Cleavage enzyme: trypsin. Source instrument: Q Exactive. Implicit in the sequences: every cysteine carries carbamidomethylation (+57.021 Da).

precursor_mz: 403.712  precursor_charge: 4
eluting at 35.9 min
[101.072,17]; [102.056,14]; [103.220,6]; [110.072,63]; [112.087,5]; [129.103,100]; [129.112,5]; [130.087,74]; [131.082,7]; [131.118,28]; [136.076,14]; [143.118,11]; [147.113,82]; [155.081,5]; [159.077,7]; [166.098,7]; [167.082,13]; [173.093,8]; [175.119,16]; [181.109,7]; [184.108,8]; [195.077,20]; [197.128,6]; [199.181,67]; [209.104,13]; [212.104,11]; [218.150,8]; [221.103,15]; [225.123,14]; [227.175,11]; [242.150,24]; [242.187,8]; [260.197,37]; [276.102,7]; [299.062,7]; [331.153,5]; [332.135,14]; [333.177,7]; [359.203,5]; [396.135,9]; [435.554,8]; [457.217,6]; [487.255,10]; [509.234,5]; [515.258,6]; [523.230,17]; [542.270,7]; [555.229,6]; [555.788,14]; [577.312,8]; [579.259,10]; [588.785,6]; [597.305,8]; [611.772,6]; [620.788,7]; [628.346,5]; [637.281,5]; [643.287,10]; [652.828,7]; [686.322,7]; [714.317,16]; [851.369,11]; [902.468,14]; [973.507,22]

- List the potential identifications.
  LLQM[+15.9949]HANNREEIK
Assignment confidence: 99%
Also possible: n/a

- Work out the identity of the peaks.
  * 129.103 = y1-H2O
* 147.113 = y1
* 130.087 = y1-NH3
* 199.181 = a2
* 110.072 = H immonium
* 260.197 = y2
* 973.507 = y8
* 101.072 = Q immonium
* 555.788 = y9 2+
* 102.056 = E immonium
* 902.468 = y7
* 227.175 = b2
* 487.255 = y8 2+
* 242.187 = y2-H2O
* 620.788 = y10-NH3 2+
* 129.112 = R immonium
* 112.087 = R-NH3 immonium

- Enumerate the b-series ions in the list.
  b2.